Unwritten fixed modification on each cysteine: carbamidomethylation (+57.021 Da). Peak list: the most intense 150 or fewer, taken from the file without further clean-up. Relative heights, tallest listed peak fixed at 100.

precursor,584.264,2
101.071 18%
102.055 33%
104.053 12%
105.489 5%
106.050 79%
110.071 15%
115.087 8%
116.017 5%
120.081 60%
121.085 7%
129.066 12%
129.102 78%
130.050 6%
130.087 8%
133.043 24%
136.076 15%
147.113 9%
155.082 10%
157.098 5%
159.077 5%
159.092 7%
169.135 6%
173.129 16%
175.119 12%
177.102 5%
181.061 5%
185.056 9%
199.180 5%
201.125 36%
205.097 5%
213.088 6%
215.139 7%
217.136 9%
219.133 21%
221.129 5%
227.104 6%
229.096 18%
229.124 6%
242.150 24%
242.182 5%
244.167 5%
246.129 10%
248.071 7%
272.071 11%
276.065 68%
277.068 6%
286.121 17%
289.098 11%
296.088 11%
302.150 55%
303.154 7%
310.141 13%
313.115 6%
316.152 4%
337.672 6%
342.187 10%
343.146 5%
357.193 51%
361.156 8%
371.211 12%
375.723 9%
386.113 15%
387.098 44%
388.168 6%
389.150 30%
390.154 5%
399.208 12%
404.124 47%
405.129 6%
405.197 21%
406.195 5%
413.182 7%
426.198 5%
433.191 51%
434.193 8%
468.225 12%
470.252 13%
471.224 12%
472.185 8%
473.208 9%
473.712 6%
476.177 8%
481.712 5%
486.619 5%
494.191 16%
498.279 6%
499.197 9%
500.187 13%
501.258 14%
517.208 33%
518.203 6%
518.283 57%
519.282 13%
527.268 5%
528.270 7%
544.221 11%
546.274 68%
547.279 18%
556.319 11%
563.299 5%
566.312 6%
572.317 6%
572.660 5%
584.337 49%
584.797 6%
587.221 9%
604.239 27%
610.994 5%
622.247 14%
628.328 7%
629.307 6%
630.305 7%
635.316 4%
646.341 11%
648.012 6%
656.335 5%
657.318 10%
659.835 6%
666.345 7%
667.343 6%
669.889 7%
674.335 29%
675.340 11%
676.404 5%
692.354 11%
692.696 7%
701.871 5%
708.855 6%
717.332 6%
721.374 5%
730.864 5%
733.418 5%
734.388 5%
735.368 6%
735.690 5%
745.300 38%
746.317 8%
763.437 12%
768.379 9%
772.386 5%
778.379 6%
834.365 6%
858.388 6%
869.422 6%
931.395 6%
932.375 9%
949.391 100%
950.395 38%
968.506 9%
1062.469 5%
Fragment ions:
  101.071 Imm-Q
  104.053 Imm-M
  106.050 y1
  120.081 Imm-F
  121.085 Imm-F+i
  133.043 Imm-C(cam)
  177.102 a2
  201.125 y2-H2O
  205.097 b2
  219.133 y2
  286.121 int. GPM
  302.150 b3
  303.154 b3+i
  316.152 y3-H2O
  342.187 int. PMI
  389.150 int. CDL
  390.154 int. CDL+i
  399.208 int. GPMI
  404.124 int. QCD
  405.129 int. QCD+i
  405.197 a4
  433.191 b4
  434.193 b4+i
  476.177 y4-H2O
  494.191 y4
  517.208 int. IQCD
  518.283 a5
  519.282 a5+i
  528.270 b5-H2O
  546.274 b5
  547.279 b5+i
  604.239 y5-H2O
  622.247 y5
  646.341 a6
  674.335 b6
  675.340 b6+i
  745.300 int. PMIQCD
  834.365 b7
  949.391 b8
  950.395 b8+i
  1062.469 b9
Suggested sequence: FGPMIQCDLS - high
Mods: only the fixed ones
Precursor neutral mass: 1166.513 Da
Order not shown by the fragments: F1-G2

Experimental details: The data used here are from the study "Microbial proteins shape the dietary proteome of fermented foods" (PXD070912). Metaproteomic survey of 17 fermented foods, each analysed in triplicate, to measure how much microbial protein contributes to the food proteome. This subset holds three tempeh runs. Enzyme used for proteolysis: trypsin. Fragmentation by HCD; spectra measured on Orbitrap Exploris 480.